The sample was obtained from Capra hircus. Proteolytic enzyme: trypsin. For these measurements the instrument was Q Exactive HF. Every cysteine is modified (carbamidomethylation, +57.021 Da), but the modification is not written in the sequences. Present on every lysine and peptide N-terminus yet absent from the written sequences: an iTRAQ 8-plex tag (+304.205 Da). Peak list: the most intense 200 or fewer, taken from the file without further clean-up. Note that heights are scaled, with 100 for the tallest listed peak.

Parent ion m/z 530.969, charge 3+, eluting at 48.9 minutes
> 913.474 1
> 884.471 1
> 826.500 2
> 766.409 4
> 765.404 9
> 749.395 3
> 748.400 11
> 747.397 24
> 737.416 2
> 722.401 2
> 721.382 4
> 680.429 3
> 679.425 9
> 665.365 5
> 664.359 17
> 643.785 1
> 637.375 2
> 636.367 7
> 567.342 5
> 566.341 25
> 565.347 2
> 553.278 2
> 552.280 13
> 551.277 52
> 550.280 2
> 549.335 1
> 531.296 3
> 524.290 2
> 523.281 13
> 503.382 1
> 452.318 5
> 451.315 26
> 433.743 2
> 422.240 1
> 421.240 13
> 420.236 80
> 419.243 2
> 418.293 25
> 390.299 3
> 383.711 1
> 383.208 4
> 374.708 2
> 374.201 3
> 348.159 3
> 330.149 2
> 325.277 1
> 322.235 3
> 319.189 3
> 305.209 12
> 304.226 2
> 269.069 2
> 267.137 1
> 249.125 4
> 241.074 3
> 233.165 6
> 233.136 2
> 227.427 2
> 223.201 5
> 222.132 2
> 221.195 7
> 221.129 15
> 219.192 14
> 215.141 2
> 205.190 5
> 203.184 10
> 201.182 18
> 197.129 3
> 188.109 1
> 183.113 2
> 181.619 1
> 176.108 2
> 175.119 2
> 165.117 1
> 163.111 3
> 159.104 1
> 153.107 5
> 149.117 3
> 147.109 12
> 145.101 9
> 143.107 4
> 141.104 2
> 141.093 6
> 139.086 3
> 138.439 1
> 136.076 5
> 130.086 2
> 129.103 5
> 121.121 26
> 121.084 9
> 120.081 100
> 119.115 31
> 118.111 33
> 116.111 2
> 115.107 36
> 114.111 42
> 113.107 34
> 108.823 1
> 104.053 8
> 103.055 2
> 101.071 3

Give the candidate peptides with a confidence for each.
DMITFLDK
Reliability: 0.99

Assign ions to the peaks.
b1 at 420.236, b2 at 551.277, reporter at 114.111, reporter at 115.107, reporter at 113.107, reporter at 118.111, reporter at 119.115, y1 at 451.315, reporter at 121.121, y2 at 566.341, b4-H2O at 747.397, b3 at 664.359, b1 M+1 at 421.240, b2 M+1 at 552.280, a2 at 523.281, tag ion at 305.209, b4-H2O M+1 at 748.400, b4 at 765.404, y3 at 679.425, imm(M) at 104.053, a3 at 636.367, y1 M+1 at 452.318, y2 M+1 at 567.342, b3 M+1 at 665.365, b4 M+1 at 766.409, y3 M+1 at 680.429, reporter at 116.111, a2 M+1 at 524.290, a3 M+1 at 637.375, y4 at 826.500, a4 at 737.416, b1 M+2 at 422.240

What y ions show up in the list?
y1, y2, y3 and y4.

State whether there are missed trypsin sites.
There are none.

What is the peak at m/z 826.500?
m/z 826.500 is assigned as y4, that is, the last 4 residues (FLDK), charge 1+.

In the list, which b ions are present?
b1, b2, b3 and b4.